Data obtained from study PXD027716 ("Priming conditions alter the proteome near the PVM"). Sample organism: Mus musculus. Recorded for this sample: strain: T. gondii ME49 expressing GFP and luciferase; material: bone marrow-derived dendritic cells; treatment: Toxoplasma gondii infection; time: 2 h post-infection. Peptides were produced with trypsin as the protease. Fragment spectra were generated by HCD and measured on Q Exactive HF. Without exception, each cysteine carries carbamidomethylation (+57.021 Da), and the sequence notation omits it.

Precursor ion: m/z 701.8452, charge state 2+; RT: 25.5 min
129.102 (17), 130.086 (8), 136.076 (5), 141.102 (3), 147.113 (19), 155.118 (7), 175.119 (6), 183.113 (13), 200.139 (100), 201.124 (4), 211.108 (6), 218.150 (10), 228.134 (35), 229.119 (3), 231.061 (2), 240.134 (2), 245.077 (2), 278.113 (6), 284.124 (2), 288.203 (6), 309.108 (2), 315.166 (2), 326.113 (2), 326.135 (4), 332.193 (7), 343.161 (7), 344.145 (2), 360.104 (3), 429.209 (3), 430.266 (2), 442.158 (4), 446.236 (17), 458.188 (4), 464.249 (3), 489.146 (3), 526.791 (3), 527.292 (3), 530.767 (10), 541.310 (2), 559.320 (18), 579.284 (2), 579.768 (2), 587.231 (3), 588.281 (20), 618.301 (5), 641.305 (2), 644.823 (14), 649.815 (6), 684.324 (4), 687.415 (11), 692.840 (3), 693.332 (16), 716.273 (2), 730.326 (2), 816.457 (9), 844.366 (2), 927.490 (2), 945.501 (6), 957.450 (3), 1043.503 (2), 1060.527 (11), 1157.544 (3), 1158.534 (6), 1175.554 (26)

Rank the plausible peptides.
#1 NLDDEEKLNNAK (99%)

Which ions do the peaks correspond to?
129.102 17 y1-H2O
130.086 8 y1-NH3
136.076 5 unknown
141.102 3 unknown
147.113 19 y1
155.118 7 unknown
175.119 6 unknown
183.113 13 unknown
200.139 100 a2
201.124 4 y2-NH3
211.108 6 b2-NH3
218.150 10 y2
228.134 35 b2
229.119 3 internal LD
231.061 2 internal DD
240.134 2 unknown
245.077 2 internal DE
278.113 6 unknown
284.124 2 unknown
288.203 6 unknown
309.108 2 unknown
315.166 2 a3
326.113 2 unknown
326.135 4 b3-NH3
332.193 7 y3
343.161 7 b3
344.145 2 internal LDD
360.104 3 internal DDE
429.209 3 y4-NH3
430.266 2 unknown
442.158 4 unknown
446.236 17 y4
458.188 4 b4
464.249 3 y8-H2O++
489.146 3 internal DDEE
526.791 3 unknown
527.292 3 unknown
530.767 10 y9++
541.310 2 unknown
559.320 18 y5
579.284 2 unknown
579.768 2 y10-NH3++
587.231 3 b5
588.281 20 y10++
618.301 5 unknown
641.305 2 unknown
644.823 14 y11++
649.815 6 unknown
684.324 4 unknown
687.415 11 y6
692.840 3 precursor-H2O++
693.332 16 precursor-NH3++
716.273 2 b6
730.326 2 unknown
816.457 9 y7
844.366 2 b7
927.490 2 y8-H2O
945.501 6 y8
957.450 3 b8
1043.503 2 y9-NH3
1060.527 11 y9
1157.544 3 y10-H2O
1158.534 6 y10-NH3
1175.554 26 y10

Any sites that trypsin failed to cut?
1 missed, following K7.

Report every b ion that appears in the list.
b2, b3, b4, b5, b6, b7 and b8.

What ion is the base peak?
Peak m/z 200.139 -> a2: the first 2 residues (NL), charge 1+, minus CO.

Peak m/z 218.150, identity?
m/z 218.150 is due to y2, that is, the last 2 residues (AK), charge 1+.